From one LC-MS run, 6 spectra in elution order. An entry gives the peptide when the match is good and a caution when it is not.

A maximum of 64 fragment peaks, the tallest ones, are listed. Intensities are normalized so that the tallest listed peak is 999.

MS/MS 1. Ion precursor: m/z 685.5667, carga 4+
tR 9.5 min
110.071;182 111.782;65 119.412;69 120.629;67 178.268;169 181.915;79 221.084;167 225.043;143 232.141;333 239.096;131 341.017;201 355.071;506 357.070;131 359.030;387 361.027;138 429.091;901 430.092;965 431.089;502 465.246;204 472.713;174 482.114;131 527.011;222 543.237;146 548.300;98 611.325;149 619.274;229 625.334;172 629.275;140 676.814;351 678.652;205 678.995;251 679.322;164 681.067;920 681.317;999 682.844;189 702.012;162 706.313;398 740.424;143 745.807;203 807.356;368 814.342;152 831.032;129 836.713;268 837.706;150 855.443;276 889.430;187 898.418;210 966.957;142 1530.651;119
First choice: ARYHLVDKEHDSAEGSHTSGQSN[Deamidated]GR 90%
Mods: deamidation on N23 | Bond coverage: 10 of 24
Identified fragments: prec-17^4 681.317, prec-18^4 681.067, y7 706.313, y8 807.356, y2 232.141, b7 855.443, b23^3 836.713, y6 619.274, b16^2 898.418, b18^3 678.652, int(HLVD) 465.246, y15^2 745.807, b11^2 682.844, b16-18^2 889.430, immonium H 110.071, y9^2 472.713, b10^2 625.334, y16^2 814.342, y16^3 543.237, b6 740.424, b17^2 966.957

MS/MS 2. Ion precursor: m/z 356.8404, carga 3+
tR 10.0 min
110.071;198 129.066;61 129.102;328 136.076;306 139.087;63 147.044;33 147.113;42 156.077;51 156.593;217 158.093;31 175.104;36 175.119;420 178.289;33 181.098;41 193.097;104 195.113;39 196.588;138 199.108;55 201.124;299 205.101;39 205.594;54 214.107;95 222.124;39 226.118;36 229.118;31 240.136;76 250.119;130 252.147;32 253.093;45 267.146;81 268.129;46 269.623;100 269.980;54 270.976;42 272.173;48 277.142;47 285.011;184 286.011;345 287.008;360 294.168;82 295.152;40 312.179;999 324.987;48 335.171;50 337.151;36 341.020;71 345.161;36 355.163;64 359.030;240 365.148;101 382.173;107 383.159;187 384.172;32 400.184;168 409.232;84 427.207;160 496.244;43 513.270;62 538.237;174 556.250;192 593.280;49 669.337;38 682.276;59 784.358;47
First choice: [Formyl]-QKDLEDHR 85%
Mods: formylation on the N-terminus | Bond coverage: 6 of 7
Identified fragments: y2 312.179, y1 175.119, int(DL-28) 201.124, y2^2 156.593, immonium H 110.071, y4 556.250, b3-17 383.159, y4-18 538.237, b3 400.184, y3 427.207, b3-18 382.173, y4-18^2 269.623, y3^2 214.107, y2-18 294.168, b2-18 267.146, b4 513.270, a1 129.066, y3-17^2 205.594, y5^2 335.171, y6 784.358, b2-17 268.129, int(DH) 253.093, b4-17 496.244, y2-17 295.152, y3-18^2 205.101, y5 669.337, y6-17^2 384.172, y1-17 158.093, int(DL) 229.118

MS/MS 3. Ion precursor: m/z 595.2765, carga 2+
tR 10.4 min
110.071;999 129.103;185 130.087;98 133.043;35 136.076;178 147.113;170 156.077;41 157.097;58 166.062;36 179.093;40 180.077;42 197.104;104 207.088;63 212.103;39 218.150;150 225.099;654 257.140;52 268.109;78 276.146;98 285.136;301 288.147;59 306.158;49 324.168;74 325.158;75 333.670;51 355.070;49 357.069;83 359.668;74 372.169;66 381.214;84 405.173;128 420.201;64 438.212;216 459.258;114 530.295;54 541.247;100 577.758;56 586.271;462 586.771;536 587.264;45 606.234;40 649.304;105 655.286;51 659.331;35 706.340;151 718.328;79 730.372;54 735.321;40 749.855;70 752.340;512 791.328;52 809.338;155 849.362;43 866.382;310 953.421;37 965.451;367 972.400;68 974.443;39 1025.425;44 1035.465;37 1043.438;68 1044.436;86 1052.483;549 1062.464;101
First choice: HSVNPNC[Carbamidomethyl]YAK 99%
Mods: carbamidomethylation on C7 | Bond coverage: 9 of 9
Identified fragments: immonium H 110.071, b2 225.099, y9 1052.483, prec-18^2 iso1 586.771, y6 752.340, prec-18^2 586.271, y8 965.451, y7 866.382, b4 438.212, y1-18 129.103, immonium Y 136.076, y1 147.113, b7 809.338, y2 218.150, b7^2 405.173, b6 649.304, a2 197.104, y4 541.247, y1-17 130.087, b9 iso1 1044.436, y3 381.214, b6^2 325.158, b3 324.168, b8 972.400, b9 1043.438, b4-18 420.201, b2-18 207.088, b7-18 791.328, y5 655.286, b3-18 306.158, b9-18 1025.425, y7-17 849.362, y6-17 735.321, int(PNC[Carbamidomethyl]YA) 606.234, int(NP) 212.103, y9-17 1035.465, immonium C(cam) 133.043

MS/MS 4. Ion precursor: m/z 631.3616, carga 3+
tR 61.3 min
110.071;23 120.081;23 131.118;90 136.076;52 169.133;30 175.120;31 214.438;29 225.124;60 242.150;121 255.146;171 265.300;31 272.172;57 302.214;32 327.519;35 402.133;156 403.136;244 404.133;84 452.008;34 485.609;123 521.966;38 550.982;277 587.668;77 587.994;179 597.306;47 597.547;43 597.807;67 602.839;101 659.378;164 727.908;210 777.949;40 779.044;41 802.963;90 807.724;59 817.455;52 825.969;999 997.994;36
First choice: IQPVHILTS[Formyl]VSSLRGTR 10%; or IQPVHILTSVS[Formyl]SLRGTR 10%; or IQPVHILTSVSS[Formyl]LRGTR 10%; or IQPVHILT[Formyl]SVSSLRGTR 5%
These differ only in where the modification sits.
Identified fragments under the best match: y15^2 825.969, y15^3 550.982, y13^2 727.908, y12^2 659.378, b2 242.150, y11^2 602.839, b2-17 225.124, y15-17^2 817.455, y1 175.120, immonium H 110.071

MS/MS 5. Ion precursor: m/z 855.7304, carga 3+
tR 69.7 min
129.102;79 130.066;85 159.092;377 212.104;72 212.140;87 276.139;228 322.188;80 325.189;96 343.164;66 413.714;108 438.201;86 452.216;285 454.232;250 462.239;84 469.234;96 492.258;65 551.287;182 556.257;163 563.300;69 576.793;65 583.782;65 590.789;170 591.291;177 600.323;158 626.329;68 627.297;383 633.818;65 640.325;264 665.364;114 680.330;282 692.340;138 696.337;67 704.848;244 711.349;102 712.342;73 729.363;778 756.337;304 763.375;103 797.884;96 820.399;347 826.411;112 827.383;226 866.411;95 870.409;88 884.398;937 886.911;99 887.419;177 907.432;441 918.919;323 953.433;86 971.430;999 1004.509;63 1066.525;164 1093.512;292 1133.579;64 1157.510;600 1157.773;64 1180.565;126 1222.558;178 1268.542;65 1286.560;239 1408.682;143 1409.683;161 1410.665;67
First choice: none found

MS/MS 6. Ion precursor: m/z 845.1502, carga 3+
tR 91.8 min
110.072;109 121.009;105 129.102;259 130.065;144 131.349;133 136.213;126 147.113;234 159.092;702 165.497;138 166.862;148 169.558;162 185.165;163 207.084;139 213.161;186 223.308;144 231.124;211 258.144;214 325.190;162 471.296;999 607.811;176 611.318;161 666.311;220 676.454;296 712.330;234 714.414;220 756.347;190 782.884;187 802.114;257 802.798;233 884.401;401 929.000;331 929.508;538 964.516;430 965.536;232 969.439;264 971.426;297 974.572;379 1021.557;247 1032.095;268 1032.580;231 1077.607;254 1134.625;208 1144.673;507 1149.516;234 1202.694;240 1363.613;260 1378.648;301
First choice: KHLLLAPSDVAGWGIFIKDPVQK at M+1 90%
Mods: none | Bond coverage: 9 of 22
Identified fragments: y4 471.296, immonium W 159.092, y17^2 iso1 929.508, y10 1144.673, y18^2 964.516, y8 974.572, y17^2 929.000, b6 676.454, y1-18 129.102, y20^2 1077.607, b12 1202.694, y1 147.113, y6 714.414, y2-17 258.144, int(PVQ) 325.190, immonium H 110.072

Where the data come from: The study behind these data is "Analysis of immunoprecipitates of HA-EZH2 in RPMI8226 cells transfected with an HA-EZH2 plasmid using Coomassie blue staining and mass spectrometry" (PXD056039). Sample origin: Homo sapiens. Experimental condition: strain: RPMI8226; material: myeloma cell line immunoprecipitate; genotype: transfected with HA-EZH2 plasmid; treatment: anti-HA immunoprecipitation (bait HA-EZH2); extract: anti-HA immunoprecipitate, SDS-PAGE gel band, trypsin digest. The proteins were cleaved with trypsin. Instrument: LTQ Orbitrap, HCD.